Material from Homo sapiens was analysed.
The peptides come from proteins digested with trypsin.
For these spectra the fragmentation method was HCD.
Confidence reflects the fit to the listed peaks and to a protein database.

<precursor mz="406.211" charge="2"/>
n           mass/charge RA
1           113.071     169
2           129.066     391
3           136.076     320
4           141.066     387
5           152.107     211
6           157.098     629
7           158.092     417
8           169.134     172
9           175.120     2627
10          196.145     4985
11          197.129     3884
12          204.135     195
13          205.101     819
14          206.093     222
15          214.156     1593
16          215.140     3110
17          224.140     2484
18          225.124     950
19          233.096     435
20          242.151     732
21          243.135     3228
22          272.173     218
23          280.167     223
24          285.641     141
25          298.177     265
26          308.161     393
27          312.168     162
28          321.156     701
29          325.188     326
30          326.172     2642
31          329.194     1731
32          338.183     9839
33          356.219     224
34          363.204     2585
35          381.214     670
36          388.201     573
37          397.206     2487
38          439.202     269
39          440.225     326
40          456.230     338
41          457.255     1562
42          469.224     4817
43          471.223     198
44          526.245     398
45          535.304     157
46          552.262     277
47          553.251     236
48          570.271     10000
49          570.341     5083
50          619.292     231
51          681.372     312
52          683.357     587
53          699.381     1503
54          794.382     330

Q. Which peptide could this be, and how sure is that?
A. QLTMYR (prob. 0.99)

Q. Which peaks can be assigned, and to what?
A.
- 136.076: imm Y
- 158.092: y1-NH3
- 175.120: y1
- 197.129: int(LT-H2O)
- 205.101: int(TM-CO)
- 214.156: a2
- 215.140: int(LT)
- 224.140: b2-H2O
- 225.124: b2-NH3
- 233.096: int(TM)
- 242.151: b2
- 285.641: y4++
- 321.156: y2-NH3
- 325.188: b3-H2O
- 326.172: b3-NH3
- 338.183: y2
- 397.206: precursor-H2O++
- 456.230: b4-H2O
- 469.224: y3
- 552.262: y4-H2O
- 553.251: y4-NH3
- 570.271: y4
- 619.292: b5-H2O
- 683.357: y5

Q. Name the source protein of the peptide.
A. tRNA N(3)-cytidine methyltransferase METTL2A (METTL2A, Q96IZ6), residues 357 to 362 (not unique: other genes encoding it, 1).

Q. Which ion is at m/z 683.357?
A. Ion: y5. m/z: 683.357. Corresponds to the last 5 residues (LTMYR), charge 1+.

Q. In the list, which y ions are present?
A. y1, y2, y3, y4 and y5.